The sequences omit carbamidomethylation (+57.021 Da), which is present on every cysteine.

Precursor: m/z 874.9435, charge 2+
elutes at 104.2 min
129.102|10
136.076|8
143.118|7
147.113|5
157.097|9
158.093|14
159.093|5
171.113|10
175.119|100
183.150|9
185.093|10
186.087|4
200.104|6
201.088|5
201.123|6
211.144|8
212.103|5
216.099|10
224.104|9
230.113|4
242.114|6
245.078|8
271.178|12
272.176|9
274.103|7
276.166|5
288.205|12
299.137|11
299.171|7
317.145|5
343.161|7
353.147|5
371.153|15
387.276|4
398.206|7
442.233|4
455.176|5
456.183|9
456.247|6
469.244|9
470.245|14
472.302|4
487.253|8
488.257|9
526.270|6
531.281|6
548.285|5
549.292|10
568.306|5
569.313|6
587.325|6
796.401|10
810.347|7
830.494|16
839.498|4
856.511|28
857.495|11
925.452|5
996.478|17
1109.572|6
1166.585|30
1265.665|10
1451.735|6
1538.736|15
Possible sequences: {"LPSGEVGLAEAQASYTR": 0.99}
Modified residues: none | Mass error: -0.9 ppm | Share of listed intensity explained: 43% | Backbone bonds with an ion: 11 of 16 | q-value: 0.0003 | Protein: Uncharacterized protein (CHLRE_12g531800v5, A8IVW2) | Residues: 361-377 | Observed mass: 1747.872 Da | Termini: one end was not made by the enzyme | Stretches of unproven order: L1-P2, G4-E5, A11-A13, S14-Y15
Fragment ions: y1 175.119 | y2 276.166 | y4 526.270 | y7 796.401 | y8 925.452 | y9 996.478 | y10 1109.572 | y11 1166.585 | y12 1265.665 | y14 1451.735 | y15 1538.736 | b2 211.144 | y1-NH3 158.093 | a2 183.150 | internal PSG-H2O 224.104 | internal PSG 242.114 | internal SGE 274.103 | internal GEVG 343.161 | imm. Y 136.076

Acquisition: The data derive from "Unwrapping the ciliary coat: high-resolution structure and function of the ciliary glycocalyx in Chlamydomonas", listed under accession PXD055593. Sampled organism(s): Chlamydomonas reinhardtii. The digest was prepared with trypsin. The instrument in this experiment was Q Exactive HF; ions were fragmented by HCD.